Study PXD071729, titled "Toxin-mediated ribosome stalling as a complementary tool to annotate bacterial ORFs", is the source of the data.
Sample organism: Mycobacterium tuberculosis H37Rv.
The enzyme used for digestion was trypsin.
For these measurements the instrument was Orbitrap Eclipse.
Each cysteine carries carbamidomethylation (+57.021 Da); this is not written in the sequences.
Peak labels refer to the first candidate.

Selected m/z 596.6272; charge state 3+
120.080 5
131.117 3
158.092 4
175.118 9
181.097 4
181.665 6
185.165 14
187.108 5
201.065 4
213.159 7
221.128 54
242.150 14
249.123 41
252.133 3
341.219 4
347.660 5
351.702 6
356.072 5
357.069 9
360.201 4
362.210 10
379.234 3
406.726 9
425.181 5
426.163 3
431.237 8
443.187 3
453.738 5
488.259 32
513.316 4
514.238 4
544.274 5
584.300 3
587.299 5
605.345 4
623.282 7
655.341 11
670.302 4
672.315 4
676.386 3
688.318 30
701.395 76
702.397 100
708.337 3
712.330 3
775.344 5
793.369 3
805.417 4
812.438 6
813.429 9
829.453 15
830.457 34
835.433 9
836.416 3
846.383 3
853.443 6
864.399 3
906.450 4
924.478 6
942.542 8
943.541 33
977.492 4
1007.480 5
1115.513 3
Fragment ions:
175.118 y1 +R
360.201 y3 +AN
431.237 y4 +A
488.259 y5 +G
793.369 y7 +SW[Dioxidation]
864.399 y8 +A
213.159 b2 +LV
341.219 b3 +Q
584.300 b6 +GGE
655.341 b7 +A
853.443 b9 +PT
924.478 b10 +A
158.092 y1-NH3
775.344 y7-H2O
846.383 y8-H2O
1115.513 y11-H2O
835.433 b9-H2O
836.416 b9-NH3
185.165 a2
Proposed sequence: LVQGGEAPTAASW[Dioxidation]GAANR 90%
PTMs: dioxidation on W13
Elemental formula: C75H118N24O27
Matched intensity: 19%
Cleavages seen: 11 of 17
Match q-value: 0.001